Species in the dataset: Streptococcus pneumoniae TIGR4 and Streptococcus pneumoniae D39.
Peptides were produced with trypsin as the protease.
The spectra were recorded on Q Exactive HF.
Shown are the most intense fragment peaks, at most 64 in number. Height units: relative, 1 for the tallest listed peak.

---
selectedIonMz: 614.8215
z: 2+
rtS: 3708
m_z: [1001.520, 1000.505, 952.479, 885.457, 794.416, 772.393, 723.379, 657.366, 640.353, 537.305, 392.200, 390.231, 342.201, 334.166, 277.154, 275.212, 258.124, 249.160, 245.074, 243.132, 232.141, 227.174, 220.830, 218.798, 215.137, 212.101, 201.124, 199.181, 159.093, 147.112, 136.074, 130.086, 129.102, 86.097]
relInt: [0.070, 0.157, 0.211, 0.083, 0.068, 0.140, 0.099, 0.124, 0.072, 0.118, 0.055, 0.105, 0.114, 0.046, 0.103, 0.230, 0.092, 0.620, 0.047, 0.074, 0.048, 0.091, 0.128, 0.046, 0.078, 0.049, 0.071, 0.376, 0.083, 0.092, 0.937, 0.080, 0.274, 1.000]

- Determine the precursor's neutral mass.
  Evaluating 2 × (m/z − 1.00728) gives 1227.628 Da.

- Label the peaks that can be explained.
  147.112,y1
275.212,y2
390.231,y3
537.305,y4
723.379,y5
794.416,y6
952.479,y8
277.154,b2
129.102,y1-H2O
130.086,y1-NH3
249.160,a2
258.124,internal AW
86.097,Imm-L/I
136.074,Imm-Y
159.093,Imm-W

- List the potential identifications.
  IYGTAWFDKK
How sure: 0.99
Apparently also in the isolation window: LIDIDQSPIGR (2+, m/z 613.84): b2 227.174, y2 232.141, b3 342.201, y6 657.366, y7 772.393, y9 1000.505